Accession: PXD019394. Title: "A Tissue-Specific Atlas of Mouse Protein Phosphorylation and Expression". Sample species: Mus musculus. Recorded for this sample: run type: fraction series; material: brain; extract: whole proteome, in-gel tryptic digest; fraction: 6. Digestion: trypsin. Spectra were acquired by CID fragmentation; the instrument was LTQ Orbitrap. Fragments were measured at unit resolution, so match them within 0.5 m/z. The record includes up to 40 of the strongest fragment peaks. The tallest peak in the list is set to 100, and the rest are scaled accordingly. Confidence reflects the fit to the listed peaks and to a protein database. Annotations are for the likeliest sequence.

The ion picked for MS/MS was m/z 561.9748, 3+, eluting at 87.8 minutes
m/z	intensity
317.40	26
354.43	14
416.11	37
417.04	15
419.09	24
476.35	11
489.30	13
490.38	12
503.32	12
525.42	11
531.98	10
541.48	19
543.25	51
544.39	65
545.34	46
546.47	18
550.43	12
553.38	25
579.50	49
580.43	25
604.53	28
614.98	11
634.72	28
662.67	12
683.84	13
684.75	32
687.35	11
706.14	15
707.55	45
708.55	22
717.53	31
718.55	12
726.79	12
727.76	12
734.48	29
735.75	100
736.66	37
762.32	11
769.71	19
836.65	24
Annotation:
  317.40 y3
  354.43 y6++
  416.11 b7-H2O++ or y4
  419.09 y7++
  489.30 b8++
  544.39 b9-H2O++
  553.38 b9++
  579.50 y5
  580.43 y5 isotope
  604.53 b5
  684.75 b11++
  707.55 y6
  708.55 y6 isotope
  717.53 b6
  718.55 b6 isotope
  735.75 y12++
  769.71 b13++
  836.65 y7
Sequences that fit:
1. TLFLELMEQYVVAK (prob. 99%)
Chemical formula: C79H126N16O22S
Theoretical neutral mass: 1682.8953 Da
Precursor mass error: +4.3 ppm
Bond coverage: 8 of 13
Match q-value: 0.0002
Order not shown by the fragments: T1-L2, F3-E5, Y10-V11, V12-A13